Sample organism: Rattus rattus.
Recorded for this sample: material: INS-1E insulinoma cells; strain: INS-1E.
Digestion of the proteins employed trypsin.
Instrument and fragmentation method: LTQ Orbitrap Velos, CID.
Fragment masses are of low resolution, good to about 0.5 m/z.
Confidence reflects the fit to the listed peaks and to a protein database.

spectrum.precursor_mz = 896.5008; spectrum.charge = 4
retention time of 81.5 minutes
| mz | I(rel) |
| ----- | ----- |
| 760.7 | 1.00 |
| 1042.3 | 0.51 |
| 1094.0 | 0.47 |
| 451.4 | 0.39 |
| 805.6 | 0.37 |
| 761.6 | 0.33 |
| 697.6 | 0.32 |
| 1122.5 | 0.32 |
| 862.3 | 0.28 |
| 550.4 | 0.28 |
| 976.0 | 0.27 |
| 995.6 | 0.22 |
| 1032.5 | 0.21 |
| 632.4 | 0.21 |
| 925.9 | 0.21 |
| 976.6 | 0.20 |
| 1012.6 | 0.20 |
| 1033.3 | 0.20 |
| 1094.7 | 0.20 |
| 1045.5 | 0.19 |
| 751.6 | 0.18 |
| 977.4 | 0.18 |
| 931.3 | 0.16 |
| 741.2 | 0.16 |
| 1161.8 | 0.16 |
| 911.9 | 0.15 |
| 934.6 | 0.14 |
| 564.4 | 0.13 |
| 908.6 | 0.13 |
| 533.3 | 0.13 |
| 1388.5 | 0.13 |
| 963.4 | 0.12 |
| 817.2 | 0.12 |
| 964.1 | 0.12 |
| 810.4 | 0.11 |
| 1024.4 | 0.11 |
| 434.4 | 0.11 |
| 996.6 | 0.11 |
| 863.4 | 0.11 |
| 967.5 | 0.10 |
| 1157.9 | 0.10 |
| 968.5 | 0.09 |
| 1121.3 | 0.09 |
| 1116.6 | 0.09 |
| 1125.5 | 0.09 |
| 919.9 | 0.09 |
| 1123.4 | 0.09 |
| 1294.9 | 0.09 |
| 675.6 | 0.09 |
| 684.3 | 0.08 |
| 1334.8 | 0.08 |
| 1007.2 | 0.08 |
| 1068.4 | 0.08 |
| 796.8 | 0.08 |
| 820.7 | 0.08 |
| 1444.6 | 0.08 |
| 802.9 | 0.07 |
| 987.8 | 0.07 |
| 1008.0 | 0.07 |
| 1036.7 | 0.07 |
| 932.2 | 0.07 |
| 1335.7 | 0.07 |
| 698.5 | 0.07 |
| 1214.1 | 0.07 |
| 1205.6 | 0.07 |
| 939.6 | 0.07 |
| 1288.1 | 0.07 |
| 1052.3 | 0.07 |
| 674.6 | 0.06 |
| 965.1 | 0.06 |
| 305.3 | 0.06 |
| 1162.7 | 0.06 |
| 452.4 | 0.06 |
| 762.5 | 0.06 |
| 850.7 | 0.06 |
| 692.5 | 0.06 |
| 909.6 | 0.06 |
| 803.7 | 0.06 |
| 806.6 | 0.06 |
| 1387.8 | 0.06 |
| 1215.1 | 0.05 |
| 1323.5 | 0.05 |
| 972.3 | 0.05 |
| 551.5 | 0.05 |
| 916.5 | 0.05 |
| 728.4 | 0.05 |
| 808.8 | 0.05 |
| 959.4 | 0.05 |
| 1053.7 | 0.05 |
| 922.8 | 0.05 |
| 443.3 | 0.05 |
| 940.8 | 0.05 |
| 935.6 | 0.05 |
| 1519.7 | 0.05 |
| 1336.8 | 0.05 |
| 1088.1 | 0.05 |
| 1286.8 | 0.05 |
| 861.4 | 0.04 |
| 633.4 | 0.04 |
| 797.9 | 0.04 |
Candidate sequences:
1) (+304.21)-EVVEM(+15.99)SPLENAIEVLENK(+304.21)NQQLK(+304.21) | 99%
Formula: C135[13C]21H264N39[15N]3O50S
Calculated mass: 3581.9743 Da
Share of listed intensity explained: 44%
Order not shown by the fragments: E1-V2, E4-M5, P7-L8
Explained peaks:
- 434.4: b(1) or y(1)-NH3
- 451.4: y(1)
- 452.4: y(1) isotope
- 533.3: b(2)
- 564.4: y(2)
- 632.4: b(3)
- 633.4: b(3) isotope
- 674.6: y(3)-H2O
- 684.3: y(6)++
- 692.5: y(3)
- 741.2: y(7)++
- 751.6: b(11)-H2O++
- 760.7: b(11)++
- 805.6: y(8)++
- 817.2: b(12)++
- 820.7: y(4)
- 862.3: y(9)++
- 908.6: b(5)
- 909.6: b(5) isotope
- 911.9: y(10)++
- 931.3: b(14)++
- 934.6: y(5)
- 935.6: y(5) isotope
- 976.0: y(11)++
- 987.8: b(15)++
- 995.6: b(6)
- 996.6: b(6) isotope
- 1032.5: y(12)++
- 1052.3: b(16)++
- 1068.4: y(13)++
- 1125.5: y(14)++
- 1205.6: b(8)
- 1294.9: y(17)++
- 1334.8: b(9)
- 1335.7: b(9) isotope
- 1519.7: b(11)